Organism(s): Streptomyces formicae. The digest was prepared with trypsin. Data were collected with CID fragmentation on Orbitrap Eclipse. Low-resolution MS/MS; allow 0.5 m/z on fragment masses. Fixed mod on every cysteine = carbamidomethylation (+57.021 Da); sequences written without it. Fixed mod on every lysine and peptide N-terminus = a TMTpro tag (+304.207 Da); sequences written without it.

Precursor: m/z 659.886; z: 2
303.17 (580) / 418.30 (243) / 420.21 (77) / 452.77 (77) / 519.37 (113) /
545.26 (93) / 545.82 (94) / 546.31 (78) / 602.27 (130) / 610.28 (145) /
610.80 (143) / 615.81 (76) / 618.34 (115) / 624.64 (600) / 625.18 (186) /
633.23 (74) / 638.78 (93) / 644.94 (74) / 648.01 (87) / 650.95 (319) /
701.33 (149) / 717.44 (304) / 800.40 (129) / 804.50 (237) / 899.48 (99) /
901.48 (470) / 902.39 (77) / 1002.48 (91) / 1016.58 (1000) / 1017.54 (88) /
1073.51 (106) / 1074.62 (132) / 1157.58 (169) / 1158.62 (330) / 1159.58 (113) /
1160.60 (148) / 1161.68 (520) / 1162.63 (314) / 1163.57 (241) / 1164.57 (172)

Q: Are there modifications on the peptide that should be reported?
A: No modification to report.

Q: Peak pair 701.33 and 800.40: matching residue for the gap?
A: The residue matching the gap of 99.07 is valine (V), residue mass 99.07.

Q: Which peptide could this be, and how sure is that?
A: LTVVSPDAGR
Estimated confidence: 0.99

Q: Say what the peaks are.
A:
303.17	y3
602.27	y6
701.33	y7
800.40	y8
901.48	y9
418.30	b1
519.37	b2
618.34	b3
717.44	b4
804.50	b5
1016.58	b7
650.95	p-H2O 2+
902.39	y9 isotope
1017.54	b7 isotope

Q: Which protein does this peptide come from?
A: Ribose-phosphate pyrophosphokinase (prs, A0A291QA31), residues 172 to 181.

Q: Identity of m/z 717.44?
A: The ion b4 gives the peak at m/z 717.44; it corresponds to the first 4 residues (LTVV), charge 1+.

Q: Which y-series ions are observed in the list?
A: y3, y6, y7, y8 and y9.

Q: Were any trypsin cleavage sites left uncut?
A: Missed sites: 0.